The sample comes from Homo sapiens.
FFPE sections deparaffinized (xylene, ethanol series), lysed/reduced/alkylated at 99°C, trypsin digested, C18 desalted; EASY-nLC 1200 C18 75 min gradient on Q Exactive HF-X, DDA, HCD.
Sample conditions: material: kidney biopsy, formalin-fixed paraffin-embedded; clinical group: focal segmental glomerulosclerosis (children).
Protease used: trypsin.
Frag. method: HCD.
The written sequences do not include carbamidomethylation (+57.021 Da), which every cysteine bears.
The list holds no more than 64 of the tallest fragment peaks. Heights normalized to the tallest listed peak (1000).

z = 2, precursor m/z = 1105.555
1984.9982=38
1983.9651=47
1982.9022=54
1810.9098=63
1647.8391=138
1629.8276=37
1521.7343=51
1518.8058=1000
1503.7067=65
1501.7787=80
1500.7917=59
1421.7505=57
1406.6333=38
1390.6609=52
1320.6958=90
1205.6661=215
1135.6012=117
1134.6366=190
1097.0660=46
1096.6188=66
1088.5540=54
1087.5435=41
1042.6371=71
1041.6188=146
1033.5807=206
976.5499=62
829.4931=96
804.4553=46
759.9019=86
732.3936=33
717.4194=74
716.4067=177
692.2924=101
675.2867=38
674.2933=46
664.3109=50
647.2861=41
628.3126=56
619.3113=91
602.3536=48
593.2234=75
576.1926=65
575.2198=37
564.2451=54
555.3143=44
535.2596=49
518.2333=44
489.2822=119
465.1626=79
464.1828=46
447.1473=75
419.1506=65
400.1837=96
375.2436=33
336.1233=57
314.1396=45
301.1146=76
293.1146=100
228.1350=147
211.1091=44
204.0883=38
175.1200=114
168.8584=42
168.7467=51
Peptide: VQGDYEPTDATGFININSLR (confident)
PTMs: none
Share of listed intensity explained: 62%
Bond coverage: 14 of 19
Protein: Argininosuccinate synthase (ASS1, P00966)
Peaks accounted for: 1518.8058 (y14) | 1205.6661 (y11) | 1033.5807 (y9) | 1134.6366 (y10) | 716.4067 (y6) | 228.1350 (b2) | 1647.8391 (y15) | 489.2822 (y4) | 175.1200 (y1) | 692.2924 (b6) | 293.1146 (YE internal) | 400.1837 (b4) | 829.4931 (y7) | 1320.6958 (y12) | 759.9019 (y14²⁺) | 1501.7787 (y14-NH3) | 465.1626 (GDYE internal) | 301.1146 (QGD internal) | 1810.9098 (y16) | 976.5499 (y8) | 1500.7917 (y14-H2O) | 336.1233 (GDY internal) | 1421.7505 (y13) | 464.1828 (QGDY internal) | 211.1091 (b2-NH3) | 1629.8276 (y15-H2O)